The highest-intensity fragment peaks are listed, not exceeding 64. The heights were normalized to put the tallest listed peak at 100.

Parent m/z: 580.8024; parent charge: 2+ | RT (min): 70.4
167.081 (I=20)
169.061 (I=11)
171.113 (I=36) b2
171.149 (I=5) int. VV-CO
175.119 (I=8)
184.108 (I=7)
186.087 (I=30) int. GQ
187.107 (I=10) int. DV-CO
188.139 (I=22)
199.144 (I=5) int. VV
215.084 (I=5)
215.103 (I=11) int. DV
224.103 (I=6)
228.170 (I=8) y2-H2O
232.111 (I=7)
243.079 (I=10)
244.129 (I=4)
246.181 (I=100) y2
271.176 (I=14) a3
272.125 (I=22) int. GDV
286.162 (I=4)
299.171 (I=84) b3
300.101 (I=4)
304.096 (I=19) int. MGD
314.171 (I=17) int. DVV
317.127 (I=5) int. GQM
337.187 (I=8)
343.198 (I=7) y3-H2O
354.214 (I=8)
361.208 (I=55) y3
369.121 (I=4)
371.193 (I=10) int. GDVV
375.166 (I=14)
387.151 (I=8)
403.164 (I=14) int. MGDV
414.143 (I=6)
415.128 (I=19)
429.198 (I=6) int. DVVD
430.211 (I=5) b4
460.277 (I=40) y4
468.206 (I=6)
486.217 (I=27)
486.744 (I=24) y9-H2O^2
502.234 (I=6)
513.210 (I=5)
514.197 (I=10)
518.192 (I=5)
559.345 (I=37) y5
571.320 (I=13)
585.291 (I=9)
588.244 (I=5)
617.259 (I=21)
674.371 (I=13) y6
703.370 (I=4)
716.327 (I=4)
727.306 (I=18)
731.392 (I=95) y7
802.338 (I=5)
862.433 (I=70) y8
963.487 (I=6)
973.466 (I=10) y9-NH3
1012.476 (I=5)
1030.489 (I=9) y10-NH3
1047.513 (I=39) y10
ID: LGQMGDVVDVK (prob. 99%)
Calculated monoisotopic mass: 1159.5907 Da | Cleavages seen: 9 of 10 | Protein match: Large ribosomal subunit protein bL9 (rplI, Q5LR48) | Protein positions: 12-22 | Protein's organism: Ruegeria pomeroyi | Observed mass: 1159.590 Da | Residues whose order the peaks leave open: V10-K11

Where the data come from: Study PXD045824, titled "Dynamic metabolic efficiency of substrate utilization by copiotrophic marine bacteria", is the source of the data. Species listed for the study: Alteromonas macleodii and Ruegeria pomeroyi DSS-3. Conditions of this sample: strain: DSS-3; material: cells; medium: glucose + acetate. Protease: trypsin. The mass spectrometer used for acquisition was Orbitrap Fusion.